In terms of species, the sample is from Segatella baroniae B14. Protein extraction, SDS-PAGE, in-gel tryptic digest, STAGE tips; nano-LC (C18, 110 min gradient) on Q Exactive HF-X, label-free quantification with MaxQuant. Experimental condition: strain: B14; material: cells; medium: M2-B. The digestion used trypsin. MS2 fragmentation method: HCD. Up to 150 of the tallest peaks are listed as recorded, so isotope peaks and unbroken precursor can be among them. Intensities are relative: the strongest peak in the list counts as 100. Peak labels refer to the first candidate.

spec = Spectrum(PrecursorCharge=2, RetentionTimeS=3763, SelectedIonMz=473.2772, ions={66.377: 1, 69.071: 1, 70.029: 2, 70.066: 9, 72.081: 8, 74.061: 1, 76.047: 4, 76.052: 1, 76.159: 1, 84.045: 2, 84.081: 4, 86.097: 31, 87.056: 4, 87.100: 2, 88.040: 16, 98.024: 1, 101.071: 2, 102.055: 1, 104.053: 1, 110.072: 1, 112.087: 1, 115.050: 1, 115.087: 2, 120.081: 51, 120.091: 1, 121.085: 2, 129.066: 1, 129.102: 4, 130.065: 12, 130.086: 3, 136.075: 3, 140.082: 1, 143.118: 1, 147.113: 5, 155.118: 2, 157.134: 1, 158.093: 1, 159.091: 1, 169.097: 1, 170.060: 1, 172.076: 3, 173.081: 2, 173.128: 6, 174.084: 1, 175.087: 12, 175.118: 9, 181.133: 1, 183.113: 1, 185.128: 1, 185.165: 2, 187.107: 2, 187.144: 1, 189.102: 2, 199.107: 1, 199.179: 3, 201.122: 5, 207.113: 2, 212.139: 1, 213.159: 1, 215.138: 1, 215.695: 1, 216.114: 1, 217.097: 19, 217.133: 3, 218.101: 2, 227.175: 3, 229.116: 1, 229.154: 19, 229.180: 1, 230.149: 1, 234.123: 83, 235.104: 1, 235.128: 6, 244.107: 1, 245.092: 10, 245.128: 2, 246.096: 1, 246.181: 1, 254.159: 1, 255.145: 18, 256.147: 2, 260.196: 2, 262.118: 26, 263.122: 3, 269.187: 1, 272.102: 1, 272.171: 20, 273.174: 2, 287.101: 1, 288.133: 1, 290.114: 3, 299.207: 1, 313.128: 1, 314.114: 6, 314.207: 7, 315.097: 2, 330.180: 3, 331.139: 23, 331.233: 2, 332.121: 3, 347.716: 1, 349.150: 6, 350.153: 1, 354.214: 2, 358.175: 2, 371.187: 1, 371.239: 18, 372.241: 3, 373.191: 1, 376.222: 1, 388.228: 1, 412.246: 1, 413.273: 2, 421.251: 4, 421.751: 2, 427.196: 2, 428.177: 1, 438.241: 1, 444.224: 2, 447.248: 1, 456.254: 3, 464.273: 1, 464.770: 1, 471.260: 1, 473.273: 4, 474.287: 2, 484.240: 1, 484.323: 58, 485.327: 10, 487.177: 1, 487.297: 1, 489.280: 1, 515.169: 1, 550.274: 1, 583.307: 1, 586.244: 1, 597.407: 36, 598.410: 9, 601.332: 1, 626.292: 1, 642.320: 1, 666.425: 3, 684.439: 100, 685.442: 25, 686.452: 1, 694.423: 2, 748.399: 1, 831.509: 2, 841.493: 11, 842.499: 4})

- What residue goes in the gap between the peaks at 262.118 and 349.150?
  Gap of 87.032 observed, consistent with residue mass 87.032 for serine (S).

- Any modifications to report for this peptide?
  The answer is no.

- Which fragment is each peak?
  684.439: y6 | 234.123: a2 | 484.323: y4 | 120.081: imm(F) | 597.407: y5 | 86.097: imm(L/I) | 262.118: b2 | 685.442: y6 iso1 | 331.139: b3-H2O | 272.171: y2 | 255.145: y2-NH3 | 371.239: y3 | 485.327: y4 iso1 | 245.092: b2-NH3 | 70.066: imm(P) | 175.118: y1 | 598.410: y5 iso1 | 72.081: imm(V) | 314.207: internal-SII | 349.150: b3 | 235.128: a2 iso1 | 173.128: internal-SI-CO | 201.122: internal-SI | 87.056: a1 | 666.425: y6-H2O | 227.175: internal-II | 372.241: y3 iso1 | 263.122: b2 iso1 | 199.179: internal-II-CO | 332.121: b3-NH3 | 185.165: internal-IV-CO | 354.214: y3-NH3 | 121.085: imm(F) iso1 | 444.224: b4-H2O | 273.174: y2 iso1 | 87.100: imm(L/I) iso1 | 256.147: y2-NH3 iso1 | 413.273: internal-SIIV | 831.509: y7 | 213.159: internal-IV | 464.273: precursor-H2O++ | 350.153: b3 iso1 | 246.096: b2-NH3 iso1 | 686.452: y6 iso2 | 158.093: y1-NH3 | 112.087: imm(R-NH3) | 183.113: internal-SI-H2O | 254.159: y2-H2O | 244.107: b2-H2O | 299.207: y5++

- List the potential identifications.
  NFSIIVPR
Reliability: firm, 99%
Alternative assignments: none

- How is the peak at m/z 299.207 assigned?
  m/z 299.207 is y5++: the last 5 residues (IIVPR), charge 2+.

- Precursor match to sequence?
  Calc. m/z 473.2795, error -4.8 ppm.

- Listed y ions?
  y1, y2, y3, y4, y5, y6 and y7.

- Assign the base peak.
  The ion y6 gives the peak at m/z 684.439; it corresponds to the last 6 residues (SIIVPR), charge 1+.